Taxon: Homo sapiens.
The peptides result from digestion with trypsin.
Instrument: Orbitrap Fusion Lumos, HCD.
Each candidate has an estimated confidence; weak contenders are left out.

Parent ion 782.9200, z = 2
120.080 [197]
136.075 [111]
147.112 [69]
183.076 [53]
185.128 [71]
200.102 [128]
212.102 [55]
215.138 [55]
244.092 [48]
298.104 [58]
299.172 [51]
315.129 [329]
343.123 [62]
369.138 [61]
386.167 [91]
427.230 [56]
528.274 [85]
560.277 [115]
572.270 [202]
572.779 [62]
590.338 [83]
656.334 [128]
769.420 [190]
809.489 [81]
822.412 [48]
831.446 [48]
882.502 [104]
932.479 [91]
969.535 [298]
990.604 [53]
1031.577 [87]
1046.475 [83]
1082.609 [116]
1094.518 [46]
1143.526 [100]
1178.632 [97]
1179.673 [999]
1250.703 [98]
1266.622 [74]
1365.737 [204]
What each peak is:
185.128	y1 +R(+10.01)
299.172	y3 +GG
427.230	y4 +Q
528.274	y5 +T
656.334	y6 +Q
769.420	y7 +L
882.502	y8 +L
969.535	y9 +S
1082.609	y10 +L
1179.673	y11 +P
590.338	y11(2+)
1250.703	y12 +A
1365.737	y13 +D
200.102	b2 +AQ
315.129	b3 +D
386.167	b4 +A
183.076	b2-NH3
298.104	b3-NH3
369.138	b4-NH3
244.092	internal-QD
Top hit: AQDAPLSLLQTQGGR(+10.01) [very high, 99%]
PTMs: a heavy SILAC label on R15
Chemical formula: C59[13C]6H111N17[15N]4O23
Theoretical neutral mass: 1563.8244 Da
Share of listed intensity explained: 65%
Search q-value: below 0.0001
Protein's organism: Homo sapiens
Observed mass: 1563.825 Da